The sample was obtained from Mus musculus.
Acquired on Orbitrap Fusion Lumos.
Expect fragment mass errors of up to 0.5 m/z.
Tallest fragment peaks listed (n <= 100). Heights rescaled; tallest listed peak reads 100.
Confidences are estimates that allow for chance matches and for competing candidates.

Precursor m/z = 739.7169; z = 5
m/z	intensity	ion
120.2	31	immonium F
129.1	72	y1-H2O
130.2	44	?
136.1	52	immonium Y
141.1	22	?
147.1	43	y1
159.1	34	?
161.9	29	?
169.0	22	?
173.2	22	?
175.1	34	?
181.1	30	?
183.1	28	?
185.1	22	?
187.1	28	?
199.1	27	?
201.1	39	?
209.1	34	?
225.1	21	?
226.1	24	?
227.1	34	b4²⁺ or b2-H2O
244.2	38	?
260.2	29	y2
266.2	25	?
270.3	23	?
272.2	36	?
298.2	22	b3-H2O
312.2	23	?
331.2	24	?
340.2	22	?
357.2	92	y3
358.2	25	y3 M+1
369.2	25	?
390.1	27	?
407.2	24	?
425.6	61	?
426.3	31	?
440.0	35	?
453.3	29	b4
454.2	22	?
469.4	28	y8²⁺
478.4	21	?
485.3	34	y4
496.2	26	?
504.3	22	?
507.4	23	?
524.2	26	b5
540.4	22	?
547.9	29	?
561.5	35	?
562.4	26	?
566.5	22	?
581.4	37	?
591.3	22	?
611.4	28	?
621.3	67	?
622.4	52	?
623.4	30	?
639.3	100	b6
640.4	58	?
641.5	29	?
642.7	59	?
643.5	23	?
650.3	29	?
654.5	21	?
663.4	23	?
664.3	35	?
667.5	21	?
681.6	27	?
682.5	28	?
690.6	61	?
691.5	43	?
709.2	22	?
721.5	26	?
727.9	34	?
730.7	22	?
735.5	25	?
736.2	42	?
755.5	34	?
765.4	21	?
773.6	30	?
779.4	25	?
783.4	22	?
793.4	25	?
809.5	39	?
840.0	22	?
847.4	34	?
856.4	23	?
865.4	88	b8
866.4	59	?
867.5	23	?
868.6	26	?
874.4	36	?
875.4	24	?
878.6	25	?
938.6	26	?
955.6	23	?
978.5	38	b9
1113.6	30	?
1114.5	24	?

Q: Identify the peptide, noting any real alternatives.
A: EDAHADPEIQPMKEDDGTFGEYS[Phospho]DAEDHKPLK - 0.98